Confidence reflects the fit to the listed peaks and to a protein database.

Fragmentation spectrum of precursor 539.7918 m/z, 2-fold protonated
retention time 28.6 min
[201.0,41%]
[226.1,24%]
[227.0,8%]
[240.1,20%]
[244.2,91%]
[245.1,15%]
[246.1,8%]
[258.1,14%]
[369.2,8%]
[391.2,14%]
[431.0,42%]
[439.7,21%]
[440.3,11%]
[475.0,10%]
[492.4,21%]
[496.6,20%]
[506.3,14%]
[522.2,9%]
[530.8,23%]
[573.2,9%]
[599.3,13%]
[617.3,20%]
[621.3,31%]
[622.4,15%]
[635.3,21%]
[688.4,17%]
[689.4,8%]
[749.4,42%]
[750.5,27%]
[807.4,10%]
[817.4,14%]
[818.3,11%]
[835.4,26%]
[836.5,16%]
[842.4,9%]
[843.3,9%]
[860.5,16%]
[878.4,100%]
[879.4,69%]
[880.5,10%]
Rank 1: SIEKETFPK (99%)
Modified residues: none
Chemical formula: C49H79N11O16
Theoretical neutral mass: 1077.5706 Da
Error: -1.5 ppm
Bonds covered: 6 of 8
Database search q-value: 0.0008
Species: Arabidopsis thaliana
Peptide ends: one end was not made by the enzyme
Residues the ladder does not order: S1-I2, P8-K9
Annotated peaks: 878.4 y7; 244.2 y2; 879.4 y7 13C; 749.4 y6; 201.0 b2; 621.3 y5; 835.4 b7; 226.1 y2-H2O; 530.8 precursor-H2O++; 492.4 y4; 439.7 y7++; 688.4 b6; 836.5 b7 13C; 860.5 y7-H2O; 622.4 y5 13C; 817.4 b7-H2O; 391.2 y3; 807.4 a7; 689.4 b6 13C

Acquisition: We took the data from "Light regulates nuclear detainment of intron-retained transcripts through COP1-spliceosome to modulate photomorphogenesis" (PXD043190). Material from Arabidopsis thaliana was analysed. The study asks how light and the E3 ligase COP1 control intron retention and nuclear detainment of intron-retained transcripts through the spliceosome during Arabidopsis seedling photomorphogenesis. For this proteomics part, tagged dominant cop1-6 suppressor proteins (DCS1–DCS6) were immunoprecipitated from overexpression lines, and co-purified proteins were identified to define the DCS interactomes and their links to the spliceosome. Conditions of this sample: genotype: DCS5 overexpression (YFP tag); treatment: immunoprecipitation bait DCS5 (YFP tag). The digest was prepared with trypsin. Spectra from Orbitrap Fusion, fragmentation method HCD. Expect fragment mass errors of up to 0.5 m/z.